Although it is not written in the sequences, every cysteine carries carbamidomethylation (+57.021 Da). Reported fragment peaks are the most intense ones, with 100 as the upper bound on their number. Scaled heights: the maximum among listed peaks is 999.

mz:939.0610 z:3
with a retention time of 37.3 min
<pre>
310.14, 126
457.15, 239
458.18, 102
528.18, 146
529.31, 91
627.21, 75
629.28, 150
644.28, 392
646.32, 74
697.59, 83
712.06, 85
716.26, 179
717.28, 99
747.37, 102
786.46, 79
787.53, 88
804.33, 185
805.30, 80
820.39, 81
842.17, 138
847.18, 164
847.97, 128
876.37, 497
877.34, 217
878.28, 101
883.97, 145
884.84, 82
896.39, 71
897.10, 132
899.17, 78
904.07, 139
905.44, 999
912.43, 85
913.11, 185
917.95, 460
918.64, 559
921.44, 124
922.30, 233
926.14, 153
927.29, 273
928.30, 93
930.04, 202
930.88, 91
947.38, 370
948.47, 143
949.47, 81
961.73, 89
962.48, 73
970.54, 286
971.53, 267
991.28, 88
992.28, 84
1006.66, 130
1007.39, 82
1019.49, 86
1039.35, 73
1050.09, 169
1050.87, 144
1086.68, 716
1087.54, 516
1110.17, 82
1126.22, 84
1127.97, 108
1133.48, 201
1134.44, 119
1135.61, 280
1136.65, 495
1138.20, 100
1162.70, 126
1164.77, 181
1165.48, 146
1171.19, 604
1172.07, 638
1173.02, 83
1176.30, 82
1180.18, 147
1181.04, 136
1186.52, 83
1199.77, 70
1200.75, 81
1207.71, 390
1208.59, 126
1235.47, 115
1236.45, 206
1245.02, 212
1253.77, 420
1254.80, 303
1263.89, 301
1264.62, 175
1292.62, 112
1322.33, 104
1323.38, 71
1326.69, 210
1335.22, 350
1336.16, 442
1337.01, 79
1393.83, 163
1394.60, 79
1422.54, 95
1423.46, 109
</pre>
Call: VTDQSLCMNCLACEWACSTAFYK
Est. probability: 0.99
Alternatives: none close
Modified residues: only the fixed ones | Formula: C118H179N31O39S5 | Theoretical neutral mass: 2814.1580 Da | Precursor error: +1.1 ppm | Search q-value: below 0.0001 | Source protein: (4Fe-4S)-binding protein (B2M23_08025, A0AAC9QTM9) | Location: 6-28 | Species: Eubacterium limosum
Fragment annotation: 310.14 (y2); 457.15 (y3); 458.18 (y3 13C); 528.18 (y4); 627.21 (b6-NH3); 629.28 (y5); 644.28 (b6); 697.59 (b12^2); 712.06 (y11^2); 716.26 (y6); 717.28 (y6 13C); 747.37 (y12^2); 786.46 (b7-H2O); 804.33 (b7); 805.30 (b7 13C); 876.37 (y7); 877.34 (y7 13C); 883.97 (y14^2); 947.38 (y8); 948.47 (y8 13C); 970.54 (b16^2); 1006.66 (y16^2); 1086.68 (y17^2); 1133.48 (y9); 1134.44 (y9 13C); 1171.19 (b20-H2O^2); 1180.18 (b20^2); 1186.52 (y19^2); 1253.77 (b21^2); 1335.22 (b22^2); 1422.54 (y11)

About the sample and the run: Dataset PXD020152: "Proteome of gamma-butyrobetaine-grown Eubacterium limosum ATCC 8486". The sample was sourced from Eubacterium limosum. The sample: strain: ATCC 8486; genome: CP019962.1; material: cells; treatment: gamma-butyrobetaine as growth substrate; dose: 50 mM; medium: defined anaerobic low salt medium. Peptides were produced with trypsin as the protease. For these measurements the instrument was Orbitrap Fusion. Fragment tolerance: 0.5 m/z.